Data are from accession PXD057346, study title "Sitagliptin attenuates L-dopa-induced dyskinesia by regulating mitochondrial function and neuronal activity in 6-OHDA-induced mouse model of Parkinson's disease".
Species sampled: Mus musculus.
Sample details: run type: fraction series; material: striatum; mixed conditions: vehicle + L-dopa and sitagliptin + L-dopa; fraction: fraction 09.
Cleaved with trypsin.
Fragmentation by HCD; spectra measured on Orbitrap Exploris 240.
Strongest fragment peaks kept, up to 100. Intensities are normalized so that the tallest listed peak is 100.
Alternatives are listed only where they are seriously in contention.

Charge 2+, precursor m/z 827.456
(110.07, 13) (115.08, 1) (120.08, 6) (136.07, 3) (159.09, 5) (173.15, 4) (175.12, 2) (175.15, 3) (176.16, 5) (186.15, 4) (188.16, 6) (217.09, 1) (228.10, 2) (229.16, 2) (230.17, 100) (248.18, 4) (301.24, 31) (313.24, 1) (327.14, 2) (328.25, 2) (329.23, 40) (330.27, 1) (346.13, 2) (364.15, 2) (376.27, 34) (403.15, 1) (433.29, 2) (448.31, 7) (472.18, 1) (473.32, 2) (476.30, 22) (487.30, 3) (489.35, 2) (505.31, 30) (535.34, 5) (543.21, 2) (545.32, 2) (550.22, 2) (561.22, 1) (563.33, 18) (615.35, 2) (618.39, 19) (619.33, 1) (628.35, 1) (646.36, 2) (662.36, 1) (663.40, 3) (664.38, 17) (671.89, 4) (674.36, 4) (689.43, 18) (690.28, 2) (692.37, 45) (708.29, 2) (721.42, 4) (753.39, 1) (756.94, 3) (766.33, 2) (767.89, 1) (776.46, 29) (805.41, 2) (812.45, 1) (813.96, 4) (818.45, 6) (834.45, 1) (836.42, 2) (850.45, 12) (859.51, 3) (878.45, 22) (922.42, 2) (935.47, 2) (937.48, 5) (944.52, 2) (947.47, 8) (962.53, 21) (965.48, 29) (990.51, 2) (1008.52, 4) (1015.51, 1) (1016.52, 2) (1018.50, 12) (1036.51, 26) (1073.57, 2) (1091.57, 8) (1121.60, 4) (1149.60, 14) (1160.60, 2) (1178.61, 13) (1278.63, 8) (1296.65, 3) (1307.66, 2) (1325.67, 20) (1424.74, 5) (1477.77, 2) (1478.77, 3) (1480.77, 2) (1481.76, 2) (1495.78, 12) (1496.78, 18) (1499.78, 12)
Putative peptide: (tmt)-VFSEWSAIEK(tmt) - 99%
Modified residues: a TMT 6/10/11-plex tag on the N-terminus and a TMT 6/10/11-plex tag on K10 | Molecular formula: C72[13C]8H122N14[15N]2O21 | Explained intensity: 79% | Neutral mass: 1652.897 Da | Order not shown by the fragments: none
Matched peaks: 120.08 -> Imm-F, 159.09 -> Imm-W, 230.17 -> cleaved tag, 301.24 -> a1, 329.23 -> b1, 346.13 -> internal-FSE-H2O, 364.15 -> internal-FSE, 376.27 -> y1, 403.15 -> internal-SEW, 448.31 -> a2, 476.30 -> b2, 487.30 -> y2-H2O, 505.31 -> y2, 535.34 -> a3, 545.32 -> b3-H2O, 550.22 -> internal-FSEW, 563.33 -> b3, 618.39 -> y3, 664.38 -> a4, 674.36 -> b4-H2O, 689.43 -> y4, 692.37 -> b4, 776.46 -> y5, 818.45 -> precursor-H2O++, 850.45 -> a5, 878.45 -> b5, 937.48 -> a6, 944.52 -> y6-H2O, 947.47 -> b6-H2O, 962.53 -> y6, 965.48 -> b6, 1008.52 -> a7, 1018.50 -> b7-H2O, 1036.51 -> b7, 1073.57 -> y7-H2O, 1091.57 -> y7, 1121.60 -> a8, 1149.60 -> b8, 1160.60 -> y8-H2O, 1178.61 -> y8, 1278.63 -> b9, 1307.66 -> y9-H2O, 1325.67 -> y9